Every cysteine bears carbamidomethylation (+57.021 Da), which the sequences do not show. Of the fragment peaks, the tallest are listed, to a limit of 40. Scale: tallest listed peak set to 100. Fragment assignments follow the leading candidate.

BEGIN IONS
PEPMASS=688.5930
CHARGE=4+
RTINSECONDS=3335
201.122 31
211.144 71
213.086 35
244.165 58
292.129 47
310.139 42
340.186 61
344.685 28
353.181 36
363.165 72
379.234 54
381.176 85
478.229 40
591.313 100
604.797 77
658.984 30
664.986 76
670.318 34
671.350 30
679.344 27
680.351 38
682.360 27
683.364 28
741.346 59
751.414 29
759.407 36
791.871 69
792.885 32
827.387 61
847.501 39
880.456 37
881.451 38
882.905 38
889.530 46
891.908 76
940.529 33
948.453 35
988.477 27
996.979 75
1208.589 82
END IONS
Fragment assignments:
b6: 591.31
b4: 381.18
y11: 1208.59
y11++: 604.80
y19+++: 664.99
y17++: 891.91
y19++: 996.98
b4-H2O: 363.17
PI internal: 211.14
y15++: 791.87
y16++: 827.39
PLE internal: 340.19
y14++: 741.35
y2: 244.17
PAPI internal: 379.23
b3-H2O: 292.13
b3: 310.14
b5: 478.23
y17-H2O++: 882.91
y8: 881.45
b8: 759.41
a4: 353.18
b2: 213.09
y18++: 948.45
Call: (+26)-EGPAPIPAPLEATGSEPTEDAEGHKPK
Confidence in the match: 0.90
Could also be: n/a
PTMs: an acetaldehyde adduct on the N-terminus
Calculated mass: 2750.3399 Da
Bond coverage: 14 of 26
From protein: Na(+)/H(+) exchange regulatory cofactor NHE-RF3 (Pdzk1, Q9JIL4)
Location: 351-377
Organism: Mus musculus
Measured neutral mass: 2750.343 Da

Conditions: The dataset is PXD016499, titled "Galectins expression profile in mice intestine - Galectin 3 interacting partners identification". Sample origin: Mus musculus. Experimental condition: strain: C57BL/6; material: jejunum enterocytes. The sample was digested using trypsin. MS/MS fragmentation: HCD.